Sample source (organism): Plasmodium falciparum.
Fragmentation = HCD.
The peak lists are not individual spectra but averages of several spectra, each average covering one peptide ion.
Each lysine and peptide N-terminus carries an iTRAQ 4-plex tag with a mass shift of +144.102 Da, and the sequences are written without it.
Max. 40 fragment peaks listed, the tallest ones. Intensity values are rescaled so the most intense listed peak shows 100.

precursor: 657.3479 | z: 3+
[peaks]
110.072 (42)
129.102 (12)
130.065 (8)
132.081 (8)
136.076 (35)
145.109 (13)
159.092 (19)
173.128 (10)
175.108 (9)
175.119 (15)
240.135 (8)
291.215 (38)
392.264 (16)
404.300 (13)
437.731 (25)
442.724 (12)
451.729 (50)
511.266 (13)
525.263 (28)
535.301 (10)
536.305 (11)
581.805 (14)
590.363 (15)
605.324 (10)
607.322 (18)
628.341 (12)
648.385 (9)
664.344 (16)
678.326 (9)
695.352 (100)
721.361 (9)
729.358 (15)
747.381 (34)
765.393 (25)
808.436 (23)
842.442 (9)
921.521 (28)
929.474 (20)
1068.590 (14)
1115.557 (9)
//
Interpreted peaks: 175.119 is y(1) +R; 695.352 is y(5); 808.436 is y(6) +I; 921.521 is y(7) +L; 1068.590 is y(8) +F; 607.322 is b(4); 664.344 is b(5) +G; 765.393 is b(6) +T; 451.729 is b(7)^2 +H; 525.263 is b(8)^2 +F; 581.805 is b(9)^2 +L; 678.326 is y(5)-NH3; 747.381 is b(6)-H2O; 442.724 is b(7)-H2O^2; 110.072 is immonium H; 136.076 is immonium Y; 145.109 is tag ion
Likeliest peptide: IYGEGTHFLIPFFER (high)
Elemental formula: C93[13C]3H136N21[15N]O23
Theoretical neutral mass: 1969.0220 Da
Residues whose order the peaks leave open: I1-E4, P11-E14